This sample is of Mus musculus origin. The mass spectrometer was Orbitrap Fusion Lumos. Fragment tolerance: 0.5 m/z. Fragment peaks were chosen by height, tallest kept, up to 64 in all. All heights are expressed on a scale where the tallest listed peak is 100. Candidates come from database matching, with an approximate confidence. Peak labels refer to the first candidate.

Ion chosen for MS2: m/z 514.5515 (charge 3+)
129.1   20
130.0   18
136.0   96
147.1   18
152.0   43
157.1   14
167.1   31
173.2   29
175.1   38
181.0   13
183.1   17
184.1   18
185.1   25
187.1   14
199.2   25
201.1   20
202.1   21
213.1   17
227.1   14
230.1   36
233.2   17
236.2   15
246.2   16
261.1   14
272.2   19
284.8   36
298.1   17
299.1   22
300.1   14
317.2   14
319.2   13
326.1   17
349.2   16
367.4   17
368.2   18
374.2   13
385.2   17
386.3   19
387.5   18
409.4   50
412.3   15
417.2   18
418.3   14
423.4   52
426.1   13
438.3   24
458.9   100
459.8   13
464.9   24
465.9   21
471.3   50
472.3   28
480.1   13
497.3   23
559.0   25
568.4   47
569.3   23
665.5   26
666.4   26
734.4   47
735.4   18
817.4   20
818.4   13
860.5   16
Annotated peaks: 175.1 y1 +R, 246.2 y2 +A, 374.2 y3 +Q, 471.3 y4 +P, 568.4 y5 +P, 284.8 y5^2, 368.2 y6^2 +S(ph), 230.1 b2 +ND, 317.2 b3 +S, 157.1 y1-H2O, 665.5 y12-H3PO4^2, 213.1 b2-NH3, 299.1 b3-H2O, 412.3 b4-H2O, 202.1 a2, 569.3 y5 13C
Best match: NDSIVT(ph)PS(ph)PPQAR [90%]; else NDS(ph)IVTPS(ph)PPQAR [10%]
The doubt is over which residue is modified.
Modifications: phosphorylation on T6 and phosphorylation on S8; Theoretical neutral mass: 1540.6324 Da; Precursor error: +0.2 ppm; Protein match: Mitochondrial fission factor (Mff, Q6PCP5); Position in protein: 144-156